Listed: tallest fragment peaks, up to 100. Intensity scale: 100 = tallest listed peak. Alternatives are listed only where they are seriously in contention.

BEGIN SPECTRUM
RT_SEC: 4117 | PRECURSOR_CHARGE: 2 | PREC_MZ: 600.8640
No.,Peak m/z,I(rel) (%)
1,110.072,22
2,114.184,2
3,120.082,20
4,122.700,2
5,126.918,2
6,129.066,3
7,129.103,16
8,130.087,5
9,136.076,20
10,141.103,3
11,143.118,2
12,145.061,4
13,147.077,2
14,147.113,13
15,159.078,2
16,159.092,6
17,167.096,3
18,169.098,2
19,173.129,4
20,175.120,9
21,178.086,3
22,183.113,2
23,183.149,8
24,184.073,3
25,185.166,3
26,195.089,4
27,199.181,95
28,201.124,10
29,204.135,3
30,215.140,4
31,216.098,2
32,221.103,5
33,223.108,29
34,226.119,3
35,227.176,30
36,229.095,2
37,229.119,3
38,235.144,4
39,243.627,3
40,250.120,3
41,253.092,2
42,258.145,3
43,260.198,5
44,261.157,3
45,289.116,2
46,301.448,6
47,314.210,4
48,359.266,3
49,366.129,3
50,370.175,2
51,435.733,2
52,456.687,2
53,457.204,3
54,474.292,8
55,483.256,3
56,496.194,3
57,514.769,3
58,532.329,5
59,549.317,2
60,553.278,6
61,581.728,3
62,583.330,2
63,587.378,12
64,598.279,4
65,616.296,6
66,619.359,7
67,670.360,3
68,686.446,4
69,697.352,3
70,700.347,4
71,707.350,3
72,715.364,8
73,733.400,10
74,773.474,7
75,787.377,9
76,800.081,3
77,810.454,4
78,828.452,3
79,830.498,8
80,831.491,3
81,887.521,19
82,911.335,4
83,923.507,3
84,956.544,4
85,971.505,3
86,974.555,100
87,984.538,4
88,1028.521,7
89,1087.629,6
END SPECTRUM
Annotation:
y1-18 129.103
y1-17 130.087
SG internal 145.061
y1 147.113
LS-28 internal 173.129
LS-18 internal 183.113
a2 199.181
LS internal 201.124
b2 227.176
LD internal 229.119
LSG internal 258.145
y2 260.198
SGGS internal 289.116
b3 314.210
y3 359.266
y4 474.292
y5 587.378
y6 686.446
y7 773.474
y8 830.498
y9 887.521
y10-18 956.544
y10 974.555
y11 1087.629
Best hit: LLSGGSVLDVIK (confidence 0.99)
Mods: none
Precursor mass error: +0.8 ppm
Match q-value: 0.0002
Measured neutral mass: 1199.713 Da

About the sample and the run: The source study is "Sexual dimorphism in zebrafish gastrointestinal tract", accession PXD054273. Sample source (organism): Danio rerio. Conditions of this sample: material: gastrointestinal tract. Digested with trypsin. Fragmentation was carried out by HCD, with Q Exactive HF as the instrument.